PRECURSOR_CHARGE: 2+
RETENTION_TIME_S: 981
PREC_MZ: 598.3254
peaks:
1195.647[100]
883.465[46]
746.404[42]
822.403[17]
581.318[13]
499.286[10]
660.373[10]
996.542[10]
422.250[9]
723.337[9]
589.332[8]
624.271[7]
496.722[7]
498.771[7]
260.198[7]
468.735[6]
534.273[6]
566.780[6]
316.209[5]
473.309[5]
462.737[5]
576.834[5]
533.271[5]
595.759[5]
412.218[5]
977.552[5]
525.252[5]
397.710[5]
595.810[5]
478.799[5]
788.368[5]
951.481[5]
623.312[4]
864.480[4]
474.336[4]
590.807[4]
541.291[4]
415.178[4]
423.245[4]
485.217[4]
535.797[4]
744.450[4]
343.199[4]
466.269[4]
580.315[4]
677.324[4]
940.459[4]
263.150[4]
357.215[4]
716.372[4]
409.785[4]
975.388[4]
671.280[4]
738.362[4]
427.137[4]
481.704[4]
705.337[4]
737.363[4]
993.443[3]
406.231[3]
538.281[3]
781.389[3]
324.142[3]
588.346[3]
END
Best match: AQLHSADVNLK, 0.99
Mods: none
Monoisotopic mass: 1194.6357 Da
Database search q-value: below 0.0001
Protein's organism: Brucella abortus
Precursor neutral mass: 1194.636 Da
Residues whose order the peaks leave open: A1-Q2, S5-A6, L10-K11
Assignments: parent 1195.647, y8 883.465, y7 746.404, b8 822.403, y9 996.542, b7 723.337, y9++ 498.771, y2 260.198, b9++ 468.735, y4 473.309, y3-NH3 357.215, b7-H2O 705.337, y5 588.346

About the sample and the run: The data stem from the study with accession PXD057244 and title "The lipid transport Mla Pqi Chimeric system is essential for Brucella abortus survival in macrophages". The sample under study is from Brucella abortus. Conditions of this sample: material: cell lysate; extract: Strep-tag affinity pull-down of MpcA (MagStrep XT beads). The digest was prepared with trypsin. Instrument for these spectra: timsTOF Pro.